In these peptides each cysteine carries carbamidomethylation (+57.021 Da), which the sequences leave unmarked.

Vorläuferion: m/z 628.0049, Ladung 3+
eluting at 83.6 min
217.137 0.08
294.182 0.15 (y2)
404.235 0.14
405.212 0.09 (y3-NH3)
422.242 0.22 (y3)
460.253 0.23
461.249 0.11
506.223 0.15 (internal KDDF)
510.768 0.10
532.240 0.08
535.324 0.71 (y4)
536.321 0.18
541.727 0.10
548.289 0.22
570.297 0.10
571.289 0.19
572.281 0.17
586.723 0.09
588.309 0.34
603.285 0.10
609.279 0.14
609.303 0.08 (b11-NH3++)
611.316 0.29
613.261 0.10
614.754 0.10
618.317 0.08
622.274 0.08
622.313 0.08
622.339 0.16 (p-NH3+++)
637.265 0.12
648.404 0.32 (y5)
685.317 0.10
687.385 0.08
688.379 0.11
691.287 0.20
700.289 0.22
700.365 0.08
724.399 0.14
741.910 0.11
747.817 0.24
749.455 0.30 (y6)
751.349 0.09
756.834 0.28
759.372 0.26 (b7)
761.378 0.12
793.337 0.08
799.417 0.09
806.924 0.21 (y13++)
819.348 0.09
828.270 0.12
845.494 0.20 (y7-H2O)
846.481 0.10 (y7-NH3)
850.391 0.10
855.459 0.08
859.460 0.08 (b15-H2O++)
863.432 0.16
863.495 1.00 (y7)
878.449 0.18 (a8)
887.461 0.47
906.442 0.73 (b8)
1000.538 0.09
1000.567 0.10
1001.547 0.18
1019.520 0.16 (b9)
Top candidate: GVIMKDDFINTIIQFK
P(correct): 0.90
Molecular formula: C87H140N20O24S | Precursor error: -7.5 ppm | Bond coverage: 9 of 15 | Observed mass: 1880.993 Da | Order not shown by the fragments: G1-I3, M4-D7, F15-K16

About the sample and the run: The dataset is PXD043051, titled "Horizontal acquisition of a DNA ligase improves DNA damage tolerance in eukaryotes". In terms of species, the sample is from Adineta vaga. Sample details: material: whole animal soluble protein extract. The peptides come from proteins digested with trypsin. Tandem mass spectra were obtained on timsTOF Pro.